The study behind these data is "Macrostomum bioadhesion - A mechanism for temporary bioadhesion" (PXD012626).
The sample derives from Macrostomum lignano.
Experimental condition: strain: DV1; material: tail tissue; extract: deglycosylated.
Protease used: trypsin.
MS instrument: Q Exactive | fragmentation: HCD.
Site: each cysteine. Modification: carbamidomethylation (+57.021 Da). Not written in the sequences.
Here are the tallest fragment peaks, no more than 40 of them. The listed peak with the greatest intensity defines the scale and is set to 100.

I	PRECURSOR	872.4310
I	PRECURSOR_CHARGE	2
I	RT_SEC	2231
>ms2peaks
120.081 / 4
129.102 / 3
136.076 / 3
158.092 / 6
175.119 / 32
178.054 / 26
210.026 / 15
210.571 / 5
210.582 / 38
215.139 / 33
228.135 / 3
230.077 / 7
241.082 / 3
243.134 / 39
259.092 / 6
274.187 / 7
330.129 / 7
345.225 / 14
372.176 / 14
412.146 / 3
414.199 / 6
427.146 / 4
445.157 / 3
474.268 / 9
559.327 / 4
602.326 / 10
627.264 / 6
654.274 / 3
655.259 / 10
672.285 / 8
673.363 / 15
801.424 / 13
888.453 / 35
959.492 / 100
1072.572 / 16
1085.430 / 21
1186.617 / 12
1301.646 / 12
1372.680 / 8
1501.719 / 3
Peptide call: IEEADNIASQAQEAVR
Assignment confidence: 99%
Competing matches: nothing close
Mods: none
Elemental formula: C71H118N22O29
Calculated mass: 1742.8435 Da
Mass error: +2.3 ppm
Backbone bonds with an ion: 14 of 15
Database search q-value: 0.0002
Precursor neutral mass: 1742.847 Da
Residues the ladder does not order: I1-E2
Marked peaks: y1 175.119, y2 274.187, y3 345.225, y4 474.268, y5 602.326, y6 673.363, y7 801.424, y8 888.453, y9 959.492, y10 1072.572, y11 1186.617, y12 1301.646, y13 1372.680, y14 1501.719, b2 243.134, b3 372.176, b6 672.285, y1-NH3 158.092, b6-H2O 654.274, b6-NH3 655.259, a2 215.139, int(NI) 228.135, int(DN) 230.077, int(EE-H2O) 241.082, int(EE) 259.092, int(EEA) 330.129, int(ADNI) 414.199, int(EEAD) 445.157